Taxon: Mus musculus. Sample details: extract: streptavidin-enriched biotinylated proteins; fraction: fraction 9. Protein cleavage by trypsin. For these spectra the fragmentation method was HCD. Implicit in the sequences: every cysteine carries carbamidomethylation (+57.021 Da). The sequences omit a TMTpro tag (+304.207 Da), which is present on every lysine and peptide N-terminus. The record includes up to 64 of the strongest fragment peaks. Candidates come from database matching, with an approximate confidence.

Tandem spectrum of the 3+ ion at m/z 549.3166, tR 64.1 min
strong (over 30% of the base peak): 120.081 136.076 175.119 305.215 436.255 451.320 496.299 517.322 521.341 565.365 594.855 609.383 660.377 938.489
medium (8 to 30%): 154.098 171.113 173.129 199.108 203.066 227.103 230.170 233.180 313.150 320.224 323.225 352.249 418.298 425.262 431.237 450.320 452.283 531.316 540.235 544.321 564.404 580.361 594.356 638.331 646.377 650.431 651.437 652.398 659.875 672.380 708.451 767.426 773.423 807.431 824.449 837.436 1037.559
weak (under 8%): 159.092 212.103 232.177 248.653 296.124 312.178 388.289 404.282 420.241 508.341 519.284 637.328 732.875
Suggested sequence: FISDGNVLALHR - 0.99
Formula: C68[13C]7H121N19[15N]2O20
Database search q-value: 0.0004
Protein: Neurofibromin (Nf1, Q04690)
Precursor neutral mass: 1644.928 Da
Identified fragments:
* 175.119 = y1
* 312.178 = y2
* 425.262 = y3
* 496.299 = y4
* 248.653 = y4^2
* 609.383 = y5
* 708.451 = y6
* 452.283 = b1
* 565.365 = b2
* 652.398 = b3
* 767.426 = b4
* 824.449 = b5
* 938.489 = b6
* 1037.559 = b7
* 120.081 = Imm-F
* 305.215 = intact tag